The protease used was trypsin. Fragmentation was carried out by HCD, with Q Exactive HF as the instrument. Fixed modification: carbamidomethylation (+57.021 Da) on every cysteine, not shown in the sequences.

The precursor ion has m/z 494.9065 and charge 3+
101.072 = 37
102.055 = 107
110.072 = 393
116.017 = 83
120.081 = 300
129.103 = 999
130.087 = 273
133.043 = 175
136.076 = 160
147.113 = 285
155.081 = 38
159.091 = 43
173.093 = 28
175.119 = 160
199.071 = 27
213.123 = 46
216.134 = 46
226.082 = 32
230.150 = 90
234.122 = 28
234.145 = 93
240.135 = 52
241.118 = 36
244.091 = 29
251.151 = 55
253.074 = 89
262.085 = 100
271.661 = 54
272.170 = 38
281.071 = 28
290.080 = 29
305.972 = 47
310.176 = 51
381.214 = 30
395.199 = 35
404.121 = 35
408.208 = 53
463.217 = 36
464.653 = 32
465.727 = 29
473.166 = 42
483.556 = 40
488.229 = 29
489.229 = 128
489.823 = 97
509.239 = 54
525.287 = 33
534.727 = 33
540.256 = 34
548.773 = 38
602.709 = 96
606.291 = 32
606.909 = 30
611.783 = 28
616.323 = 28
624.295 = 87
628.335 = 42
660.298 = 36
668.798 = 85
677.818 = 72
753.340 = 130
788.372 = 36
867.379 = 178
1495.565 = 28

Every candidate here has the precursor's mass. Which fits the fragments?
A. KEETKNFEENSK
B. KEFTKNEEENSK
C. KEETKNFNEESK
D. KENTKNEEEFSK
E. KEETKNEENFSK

Candidate E.

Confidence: 0.99
Fragment ions: 129.10: y1-H2O+ | 120.08: imm F | 147.11: y1+ | 130.09: y1-NH3+ | 867.38: y7+ | 753.34: y6+ | 489.23: prec-NH3+++ | 102.06: imm E | 234.15: y2+ | 230.15: a2+ | 624.30: y5+ | 668.80: b11++ | 677.82: y11++ | 240.14: b2-H2O+ | 216.13: y2-H2O+ | 548.77: y9++ | 660.30: b11-NH3++ | 241.12: b2-NH3+ | 540.26: y9-NH3++ | 606.29: y5-H2O+ | 381.21: y3+ | 488.23: b4+ | 616.32: b5+